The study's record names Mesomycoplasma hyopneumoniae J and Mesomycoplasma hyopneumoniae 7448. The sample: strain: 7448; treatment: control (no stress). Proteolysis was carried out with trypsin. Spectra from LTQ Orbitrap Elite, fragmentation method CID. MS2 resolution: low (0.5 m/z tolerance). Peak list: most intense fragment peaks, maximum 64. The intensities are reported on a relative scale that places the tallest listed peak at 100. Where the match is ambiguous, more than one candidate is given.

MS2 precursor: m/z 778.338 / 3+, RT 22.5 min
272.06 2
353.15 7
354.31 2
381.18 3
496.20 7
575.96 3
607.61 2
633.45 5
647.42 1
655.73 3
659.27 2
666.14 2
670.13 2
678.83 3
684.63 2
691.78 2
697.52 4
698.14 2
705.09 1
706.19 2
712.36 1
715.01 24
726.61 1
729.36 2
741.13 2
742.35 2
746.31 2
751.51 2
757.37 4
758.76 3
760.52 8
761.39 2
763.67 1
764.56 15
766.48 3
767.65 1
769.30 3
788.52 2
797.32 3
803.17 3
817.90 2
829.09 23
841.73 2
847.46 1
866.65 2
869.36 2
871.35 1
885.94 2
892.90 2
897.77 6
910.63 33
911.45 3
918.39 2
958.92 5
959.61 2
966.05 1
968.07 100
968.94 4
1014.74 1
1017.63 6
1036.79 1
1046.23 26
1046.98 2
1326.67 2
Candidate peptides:
1) ELGVDYEVYDSENDSDKEAR (very strong, 99%)
Chemical formula: C97H145N25O42; Bond coverage: 11 of 19; Species: Mesomycoplasma hyopneumoniae
Matched peaks: y6++ at 353.15, y10++ at 575.96, y11++ at 633.45, y12++ at 715.01, y13++ at 764.56, y14++ at 829.09, y15++ at 910.63, y16++ at 968.07, y17++ at 1017.63, y17+++ at 678.83, y18++ at 1046.23, b13++ at 757.37, y16-H2O++ at 958.92, b4-H2O at 381.18, b5-H2O at 496.20